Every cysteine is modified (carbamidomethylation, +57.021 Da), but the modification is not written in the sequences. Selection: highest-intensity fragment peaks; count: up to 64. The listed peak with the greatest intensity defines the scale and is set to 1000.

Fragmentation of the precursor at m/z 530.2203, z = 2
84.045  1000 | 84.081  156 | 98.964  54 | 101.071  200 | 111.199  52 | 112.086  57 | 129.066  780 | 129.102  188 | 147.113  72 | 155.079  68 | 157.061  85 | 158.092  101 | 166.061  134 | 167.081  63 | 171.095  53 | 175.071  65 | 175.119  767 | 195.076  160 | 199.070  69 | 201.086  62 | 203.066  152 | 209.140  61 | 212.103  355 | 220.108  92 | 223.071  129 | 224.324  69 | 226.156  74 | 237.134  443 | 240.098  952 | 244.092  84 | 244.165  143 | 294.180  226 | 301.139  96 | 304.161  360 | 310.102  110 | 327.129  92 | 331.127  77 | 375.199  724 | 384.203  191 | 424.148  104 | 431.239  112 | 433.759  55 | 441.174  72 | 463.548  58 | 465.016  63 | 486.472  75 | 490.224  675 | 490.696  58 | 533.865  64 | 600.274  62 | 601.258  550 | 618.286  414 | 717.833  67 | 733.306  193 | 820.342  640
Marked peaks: 84.045 [a1]; 240.098 [b2]; 175.119 [y1]; 375.199 [y3]; 490.224 [y4]; 820.342 [y7]; 601.258 [y5-NH3]; 618.286 [y5]; 304.161 [y2]; 212.103 [a2]; 101.071 [Imm-Q]; 733.306 [y6]; 203.066 [SD internal]; 223.071 [b2-NH3]; 310.102 [b3-NH3]; 424.148 [b4-H2O]; 158.092 [y1-NH3]; 327.129 [b3]; 244.092 [DQ internal]; 331.127 [QSD internal]; 175.071 [SD-CO internal]; 600.274 [y5-H2O]; 201.086 [AE internal]; 112.086 [Imm-R-NH3]
Possible peptides:
* [-17.0265]-QQSDQDAER | confident, 99%
Error: -0.4 ppm
Cleavages seen: 7 of 8
Protein: Plectin (Plec, P30427)
Location: 2579-2587
Taxon: Rattus norvegicus
Stretches of unproven order: Q1-Q2

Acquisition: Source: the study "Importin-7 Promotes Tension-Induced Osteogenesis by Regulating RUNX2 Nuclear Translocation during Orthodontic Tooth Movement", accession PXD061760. Source species: Rattus norvegicus. Sample details: material: bone marrow mesenchymal stem cells (lysate); pull-down: anti-IPO7 antibody; extract: immunoprecipitate. Digestion protease: trypsin. MS used: Q Exactive. These are deconvoluted peaks, so an ion of higher charge, the precursor included, can appear at its 1+ m/z.